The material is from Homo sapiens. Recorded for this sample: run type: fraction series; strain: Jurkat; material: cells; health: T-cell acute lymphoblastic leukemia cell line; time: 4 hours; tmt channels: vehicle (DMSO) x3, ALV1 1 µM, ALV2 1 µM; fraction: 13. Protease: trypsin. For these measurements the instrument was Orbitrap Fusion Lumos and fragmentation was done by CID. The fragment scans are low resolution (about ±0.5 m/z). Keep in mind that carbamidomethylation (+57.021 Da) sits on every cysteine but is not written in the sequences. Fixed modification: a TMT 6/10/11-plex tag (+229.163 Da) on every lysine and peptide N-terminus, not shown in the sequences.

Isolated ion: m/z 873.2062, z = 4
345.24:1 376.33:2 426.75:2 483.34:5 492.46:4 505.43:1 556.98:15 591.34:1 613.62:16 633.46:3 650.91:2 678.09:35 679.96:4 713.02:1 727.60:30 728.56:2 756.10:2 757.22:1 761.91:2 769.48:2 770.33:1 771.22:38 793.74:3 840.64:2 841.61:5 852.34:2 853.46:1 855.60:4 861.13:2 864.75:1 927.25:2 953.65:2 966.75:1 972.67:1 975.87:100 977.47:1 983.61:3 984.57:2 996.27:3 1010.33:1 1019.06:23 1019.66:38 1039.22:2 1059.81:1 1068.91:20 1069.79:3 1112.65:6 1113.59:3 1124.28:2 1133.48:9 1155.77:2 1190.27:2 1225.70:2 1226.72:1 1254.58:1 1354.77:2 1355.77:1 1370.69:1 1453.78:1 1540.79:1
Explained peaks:
- y4, 633.46
- y15++, 927.25
- y16++ +P, 975.87
- y16+++, 650.91
- y17++ +S, 1019.06
- y17+++, 679.96
- y19++ +EV, 1133.48
- y20+++ +L, 793.74
- b5, 769.48
- b7 +TL, 983.61
- b7++, 492.46
- b8 +E, 1112.65
- b8++, 556.98
- b9 +L, 1225.70
- b9++, 613.62
- b11++ +EV, 727.60
- b12++ +S, 771.22
- y10++ or b10++, 678.09
- y18++ or b18++, 1068.91
- b5 M+1, 770.33
- b7 M+1, 984.57
- b8 M+1, 1113.59
- b9 M+1, 1226.72
Peptide candidates: {"DPPTETLELEVSPDPASQILEHTQGAEK": 0.99}
Mass error: +0.8 ppm
Intensity explained: 76%
Bonds covered: 8 of 27
From protein: FK506-binding protein-like (FKBPL, Q9UIM3)
Protein positions: 41-68
Taxon: Homo sapiens
Residues whose order the peaks leave open: D1-E5, T6-L7, E10-V11, D14-Q24, G25-K28